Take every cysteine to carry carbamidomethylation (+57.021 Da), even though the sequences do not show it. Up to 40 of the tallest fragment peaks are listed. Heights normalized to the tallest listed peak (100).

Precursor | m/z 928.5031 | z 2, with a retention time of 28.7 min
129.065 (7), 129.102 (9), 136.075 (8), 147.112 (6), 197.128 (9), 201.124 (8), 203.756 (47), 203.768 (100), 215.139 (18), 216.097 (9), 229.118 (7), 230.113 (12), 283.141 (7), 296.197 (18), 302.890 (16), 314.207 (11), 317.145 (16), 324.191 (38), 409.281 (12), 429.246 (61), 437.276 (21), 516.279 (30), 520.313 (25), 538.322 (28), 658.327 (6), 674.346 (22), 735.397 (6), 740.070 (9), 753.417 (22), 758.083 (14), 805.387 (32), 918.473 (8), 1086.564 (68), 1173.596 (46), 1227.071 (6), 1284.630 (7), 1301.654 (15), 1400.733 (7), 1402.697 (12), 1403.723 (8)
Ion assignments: y1 = 147.11, y4 = 429.25, y5 = 516.28, y7 = 674.35, y8 = 805.39, y9 = 918.47, y11 = 1086.56, y12 = 1173.60, y13 = 1301.65, y14 = 1402.70, y1-18 = 129.10, y13-17 = 1284.63, b3-17 = 324.19, b4-17 = 437.28, b5-17 = 538.32, b7-17 = 753.42, internal LT-18 = 197.13, internal LT = 215.14, internal QS = 216.10, internal TQ = 230.11, internal PGQ = 283.14, internal VLT-18 = 296.20, internal VLT = 314.21, internal TQS = 317.15
Candidate sequences:
#1 QIVLTQSPAIMSASPGQK [near certain, 99%]
Share of listed intensity explained: 65%; Order taken from the database: Q1-L4, P8-A9, S12-A13, P15-Q17

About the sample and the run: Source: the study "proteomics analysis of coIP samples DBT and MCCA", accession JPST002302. The biological material was derived from Mus musculus. Conditions of this sample: treatment: IgG control pull-down. Cleaved with trypsin. Precursors were fragmented using HCD; instrument: Q Exactive.